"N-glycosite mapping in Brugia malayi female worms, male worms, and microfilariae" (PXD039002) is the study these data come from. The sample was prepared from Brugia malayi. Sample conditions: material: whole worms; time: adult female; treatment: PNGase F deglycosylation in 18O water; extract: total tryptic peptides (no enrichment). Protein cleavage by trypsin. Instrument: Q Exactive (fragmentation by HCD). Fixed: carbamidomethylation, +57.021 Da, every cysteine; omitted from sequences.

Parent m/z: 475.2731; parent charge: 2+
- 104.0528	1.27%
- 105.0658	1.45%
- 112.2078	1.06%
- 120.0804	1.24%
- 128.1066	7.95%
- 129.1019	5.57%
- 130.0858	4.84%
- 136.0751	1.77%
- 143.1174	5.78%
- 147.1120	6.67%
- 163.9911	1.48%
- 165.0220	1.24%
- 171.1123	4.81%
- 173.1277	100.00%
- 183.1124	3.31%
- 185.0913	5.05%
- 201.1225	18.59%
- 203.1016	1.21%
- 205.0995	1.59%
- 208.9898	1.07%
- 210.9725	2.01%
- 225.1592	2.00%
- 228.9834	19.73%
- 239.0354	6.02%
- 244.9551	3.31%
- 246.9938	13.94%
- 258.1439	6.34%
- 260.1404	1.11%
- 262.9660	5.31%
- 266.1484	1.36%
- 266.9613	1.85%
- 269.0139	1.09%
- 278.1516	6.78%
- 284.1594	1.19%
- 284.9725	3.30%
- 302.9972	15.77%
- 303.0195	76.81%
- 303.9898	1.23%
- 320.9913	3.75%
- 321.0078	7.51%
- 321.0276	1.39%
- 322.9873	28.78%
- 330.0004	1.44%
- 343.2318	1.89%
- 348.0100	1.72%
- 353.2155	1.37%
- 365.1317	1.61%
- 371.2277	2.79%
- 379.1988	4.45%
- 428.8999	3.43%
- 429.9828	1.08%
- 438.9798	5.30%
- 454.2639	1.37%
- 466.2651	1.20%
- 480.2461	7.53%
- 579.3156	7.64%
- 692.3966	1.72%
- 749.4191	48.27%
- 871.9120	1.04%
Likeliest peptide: SIGLVTTMK
Probability correct: 99%
Alternatives: -
PTMs: none; Molecular formula: C41H76N10O13S; Theoretical neutral mass: 948.5314 Da; Backbone bonds with an ion: 7 of 8; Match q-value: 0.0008; Peptide ends: one end was not made by the enzyme; Order not fixed by the main ion series: S1-I2
Fragment ions:
104.0528	imm(M)
129.1019	y1-H2O
130.0858	y1-NH3
143.1174	int. IG-CO
147.1120	y1
171.1123	int. IG
173.1277	a2
183.1124	b2-H2O
185.0913	int. TT-H2O
201.1225	b2
203.1016	int. TT
258.1439	b3
260.1404	y2-H2O
278.1516	y2
343.2318	a4
353.2155	b4-H2O
371.2277	b4
379.1988	y3
466.2651	p-H2O²⁺
480.2461	y4
579.3156	y5
692.3966	y6
749.4191	y7